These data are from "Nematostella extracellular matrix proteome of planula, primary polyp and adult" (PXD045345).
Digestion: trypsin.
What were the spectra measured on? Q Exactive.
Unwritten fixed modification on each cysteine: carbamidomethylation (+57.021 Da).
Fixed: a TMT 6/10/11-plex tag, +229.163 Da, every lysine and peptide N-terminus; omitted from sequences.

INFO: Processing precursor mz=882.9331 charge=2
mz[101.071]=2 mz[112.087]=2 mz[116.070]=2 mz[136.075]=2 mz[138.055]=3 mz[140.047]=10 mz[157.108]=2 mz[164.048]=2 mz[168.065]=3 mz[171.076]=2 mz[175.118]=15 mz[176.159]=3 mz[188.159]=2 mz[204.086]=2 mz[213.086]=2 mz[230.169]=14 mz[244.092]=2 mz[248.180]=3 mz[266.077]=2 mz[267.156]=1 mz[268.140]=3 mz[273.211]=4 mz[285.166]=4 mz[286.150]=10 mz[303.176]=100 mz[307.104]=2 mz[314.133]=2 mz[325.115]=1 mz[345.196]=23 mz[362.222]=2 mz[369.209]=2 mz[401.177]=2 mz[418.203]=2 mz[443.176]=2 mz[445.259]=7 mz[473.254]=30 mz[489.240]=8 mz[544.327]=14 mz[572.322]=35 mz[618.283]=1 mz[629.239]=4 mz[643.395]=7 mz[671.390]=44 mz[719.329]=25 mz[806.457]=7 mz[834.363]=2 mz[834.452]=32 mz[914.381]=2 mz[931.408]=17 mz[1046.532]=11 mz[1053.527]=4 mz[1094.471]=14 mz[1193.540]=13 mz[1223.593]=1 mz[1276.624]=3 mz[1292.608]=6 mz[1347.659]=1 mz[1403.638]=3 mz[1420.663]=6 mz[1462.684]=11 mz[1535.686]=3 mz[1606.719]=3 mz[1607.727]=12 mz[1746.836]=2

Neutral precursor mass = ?
Evaluating 2 × (m/z − 1.00728) gives 1763.852 Da.

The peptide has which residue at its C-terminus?
Arginine, written R.

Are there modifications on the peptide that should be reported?
No.

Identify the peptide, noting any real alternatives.
DQVVYPDTEADQR
Conf.: 99%

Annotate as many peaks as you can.
y2 at 303.176 | b4 at 671.390 | b3 at 572.322 | b5 at 834.452 | b2 at 473.254 | y6 at 719.329 | b1 at 345.196 | y8 at 931.408 | y1 at 175.118 | a3 at 544.327 | whole tag at 230.169 | y9 at 1094.471 | y10 at 1193.540 | b7 at 1046.532 | b11 at 1462.684 | y2-NH3 at 286.150 | y4 at 489.240 | a2 at 445.259 | a4 at 643.395 | a5 at 806.457 | y12 at 1420.663 | y11 at 1292.608 | y2-H2O at 285.166 | internal PDTEAD at 629.239 | b9 at 1276.624 | y12-NH3 at 1403.638 | Imm-R-NH3 at 112.087 | internal PDTE at 443.176 | internal PDT at 314.133 | Imm-Y at 136.075 | y3-NH3 at 401.177 | Imm-Q at 101.071 | y8-NH3 at 914.381 | internal PD at 213.086 | internal DQ at 244.092 | y7 at 834.363 | y3 at 418.203 | y1-H2O at 157.108 | b10 at 1347.659 | y5 at 618.283

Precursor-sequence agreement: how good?
Error -0.7 ppm vs. calculated m/z 882.9337.

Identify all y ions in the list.
y1, y2, y3, y4, y5, y6, y7, y8, y9, y10, y11 and y12.